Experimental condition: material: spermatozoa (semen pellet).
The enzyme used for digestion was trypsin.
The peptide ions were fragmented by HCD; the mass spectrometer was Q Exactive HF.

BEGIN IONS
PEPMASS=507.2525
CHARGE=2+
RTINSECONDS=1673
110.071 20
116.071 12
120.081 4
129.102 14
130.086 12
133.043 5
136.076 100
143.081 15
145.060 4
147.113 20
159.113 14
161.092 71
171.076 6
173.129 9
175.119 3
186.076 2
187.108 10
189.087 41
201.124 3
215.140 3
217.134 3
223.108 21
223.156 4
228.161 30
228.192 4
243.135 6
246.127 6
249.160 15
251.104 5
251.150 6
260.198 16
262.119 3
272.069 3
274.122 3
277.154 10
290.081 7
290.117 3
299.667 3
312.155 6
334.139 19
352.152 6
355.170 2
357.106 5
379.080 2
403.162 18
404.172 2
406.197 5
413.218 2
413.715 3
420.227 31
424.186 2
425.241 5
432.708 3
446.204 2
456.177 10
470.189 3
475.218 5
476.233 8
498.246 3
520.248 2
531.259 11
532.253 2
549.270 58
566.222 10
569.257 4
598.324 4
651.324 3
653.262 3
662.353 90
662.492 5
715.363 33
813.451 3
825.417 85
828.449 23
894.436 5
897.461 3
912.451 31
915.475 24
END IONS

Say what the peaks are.
147.113 = y1+ | 260.198 = y2+ | 420.227 = y3+ | 549.270 = y4+ | 662.353 = y5+ | 825.417 = y6+ | 413.218 = y6++ | 912.451 = y7+ | 189.087 = b2+ | 352.152 = b3+ | 129.102 = y1-H2O+ | 130.086 = y1-NH3+ | 531.259 = y4-H2O+ | 894.436 = y7-H2O+ | 171.076 = b2-H2O+ | 334.139 = b3-H2O+ | 161.092 = a2+ | 498.246 = p-H2O++ | 215.140 = internal LE-CO | 223.108 = internal SY-CO | 243.135 = internal LE | 246.127 = internal C[Carbamidomethyl]I-CO | 249.160 = internal YL-CO | 251.104 = internal SY | 272.069 = internal EC[Carbamidomethyl]-H2O | 274.122 = internal C[Carbamidomethyl]I | 277.154 = internal YL | 290.081 = internal EC[Carbamidomethyl] | 403.162 = internal LEC[Carbamidomethyl] | 406.197 = internal YLE | 133.043 = imm C(cam) | 136.076 = imm Y

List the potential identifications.
TSYLEC[Carbamidomethyl]IK
Confidence in the match: secure, 99%

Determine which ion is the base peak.
m/z 136.076 is due to imm Y, that is, the immonium ion of tyrosine.